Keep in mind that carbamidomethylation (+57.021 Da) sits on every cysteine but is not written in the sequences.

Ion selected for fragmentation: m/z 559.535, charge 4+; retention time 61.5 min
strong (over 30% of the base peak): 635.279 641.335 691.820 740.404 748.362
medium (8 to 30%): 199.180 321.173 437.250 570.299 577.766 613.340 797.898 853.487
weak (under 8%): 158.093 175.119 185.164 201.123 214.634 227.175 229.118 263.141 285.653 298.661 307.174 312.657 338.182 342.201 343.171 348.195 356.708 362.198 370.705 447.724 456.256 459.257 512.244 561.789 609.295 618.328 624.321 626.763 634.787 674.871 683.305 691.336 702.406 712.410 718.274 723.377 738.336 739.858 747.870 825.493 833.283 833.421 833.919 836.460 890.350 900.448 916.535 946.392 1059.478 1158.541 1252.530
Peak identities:
175.119 y1 +R
338.182 y2 +Y
437.250 y3 +V
609.295 y5 +GD
738.336 y6 +Q[Deamidated]
447.724 y7²⁺ +R
512.244 y8²⁺ +E
577.766 y9²⁺ +M
635.279 y10²⁺ +D
691.820 y11²⁺ +I
748.362 y12²⁺ +L
797.898 y13²⁺ +V
833.421 y14²⁺ +A
343.171 b3 +ARD
456.256 b4 +I
570.299 b5 +N
285.653 b5²⁺
641.335 b6 +A
321.173 b6²⁺
740.404 b7 +V
370.705 b7²⁺
853.487 b8 +L
158.093 y1-NH3
1252.530 y10-NH3
626.763 y10-NH3²⁺
683.305 y11-NH3²⁺
312.657 b6-NH3²⁺
723.377 b7-NH3
836.460 b8-NH3
833.919 b15-NH3²⁺
613.340 a6
712.410 a7
825.493 a8
199.180 int(LI-CO)
201.123 int(DI-CO)
227.175 int(LI)
229.118 int(DI)
342.201 int(LID)
Peptide: ARDINAVLIDMERQ[Deamidated]GDVYR [0.98]
Mods: deamidation on Q14 | Molecular formula: C94H155N29O32S | Monoisotopic mass: 2234.1114 Da | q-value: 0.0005 | Taxon: Homo sapiens | Stretches of unproven order: A1-D3, G15-D16

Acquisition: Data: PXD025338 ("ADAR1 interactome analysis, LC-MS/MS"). Organism: Homo sapiens. Proteins were subjected to digestion with trypsin. The measurements used Q Exactive as the mass spectrometer and HCD for fragmentation.